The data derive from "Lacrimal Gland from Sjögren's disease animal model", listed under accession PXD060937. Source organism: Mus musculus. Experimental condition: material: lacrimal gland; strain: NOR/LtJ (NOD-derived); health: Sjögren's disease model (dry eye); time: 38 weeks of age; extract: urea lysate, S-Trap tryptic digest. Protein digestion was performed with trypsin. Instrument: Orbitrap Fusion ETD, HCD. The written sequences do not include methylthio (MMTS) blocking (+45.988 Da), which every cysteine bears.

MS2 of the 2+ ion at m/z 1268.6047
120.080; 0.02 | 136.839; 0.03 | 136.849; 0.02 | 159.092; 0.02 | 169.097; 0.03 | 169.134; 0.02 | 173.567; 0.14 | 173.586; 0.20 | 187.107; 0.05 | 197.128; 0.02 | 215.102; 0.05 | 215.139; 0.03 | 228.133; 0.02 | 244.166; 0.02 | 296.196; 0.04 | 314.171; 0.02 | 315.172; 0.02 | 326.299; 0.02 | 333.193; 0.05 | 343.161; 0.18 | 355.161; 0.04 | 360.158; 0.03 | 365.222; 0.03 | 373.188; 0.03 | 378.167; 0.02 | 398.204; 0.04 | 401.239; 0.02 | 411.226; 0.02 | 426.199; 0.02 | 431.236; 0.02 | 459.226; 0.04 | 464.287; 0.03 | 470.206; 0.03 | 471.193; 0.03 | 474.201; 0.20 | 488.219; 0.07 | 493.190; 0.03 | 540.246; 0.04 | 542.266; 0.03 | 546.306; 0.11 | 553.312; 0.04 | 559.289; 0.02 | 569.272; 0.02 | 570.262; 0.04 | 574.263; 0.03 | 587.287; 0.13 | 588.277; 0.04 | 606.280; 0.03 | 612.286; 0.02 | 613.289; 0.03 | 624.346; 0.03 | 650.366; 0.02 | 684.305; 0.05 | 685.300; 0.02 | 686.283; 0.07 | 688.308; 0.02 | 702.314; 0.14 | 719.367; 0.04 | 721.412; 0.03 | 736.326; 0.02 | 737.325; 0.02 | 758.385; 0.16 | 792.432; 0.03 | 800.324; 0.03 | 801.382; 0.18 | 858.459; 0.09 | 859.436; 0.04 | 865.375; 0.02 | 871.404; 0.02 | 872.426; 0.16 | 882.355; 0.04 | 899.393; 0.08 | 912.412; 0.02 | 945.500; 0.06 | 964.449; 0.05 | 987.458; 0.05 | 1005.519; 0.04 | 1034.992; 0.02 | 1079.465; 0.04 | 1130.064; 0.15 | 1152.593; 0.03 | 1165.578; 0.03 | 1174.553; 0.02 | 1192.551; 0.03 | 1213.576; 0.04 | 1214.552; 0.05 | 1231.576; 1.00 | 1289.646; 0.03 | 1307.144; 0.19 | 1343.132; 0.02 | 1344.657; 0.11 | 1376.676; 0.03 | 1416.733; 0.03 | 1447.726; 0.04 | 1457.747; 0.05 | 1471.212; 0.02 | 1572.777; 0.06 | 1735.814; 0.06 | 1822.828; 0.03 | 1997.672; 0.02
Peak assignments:
- y2, 333.193
- y5, 546.306
- y7, 758.385
- y8, 872.426
- y9, 987.458
- y11, 1231.576
- y12, 1344.657
- y13, 1457.747
- y14, 1572.777
- y15, 1735.814
- b2, 215.102
- b3, 343.161
- b4, 474.201
- b5, 587.287
- b6, 702.314
- b7, 801.382
- b8, 964.449
- b9, 1079.465
- b10, 1192.551
- y11-18, 1213.576
- y11-17, 1214.552
- b5-18, 569.272
- b5-17, 570.262
- b6-18, 684.305
- b10-18, 1174.553
- a2, 187.107
- a3, 315.172
- a5, 559.289
- internal VQ, 228.133
- internal MLD, 360.158
- internal QML, 373.188
- internal DVY, 378.167
- internal PDGGV, 426.199
- internal MLDV, 459.226
- internal QMLD, 488.219
- internal DVYD, 493.190
- internal PFDNPD, 686.283
- Imm-F, 120.080
- Imm-W, 159.092
Interpretation: DVQMLDVYDLIPFDNPDGGVWK
P(correct): 0.99
Calculated monoisotopic mass: 2535.1992 Da | Precursor mass error: -1.7 ppm | Matched intensity: 59% | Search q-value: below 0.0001 | Protein: Alpha-mannosidase 2 (Man2a1, P27046) | Protein positions: 127-148 | Protein's organism: Mus musculus | Order not shown by the fragments: D1-V2, P12-F13, P16-D17, G18-V20, W21-K22
Further peaks fit a co-eluting peptide: VSLTPAPVVWAAPGEAPPELLCLASHFFPSEGLEVK/3 at m/z 1268.99, with b4 401.239, y8 858.459, y10 1152.593, y11 1289.646, y13 1447.726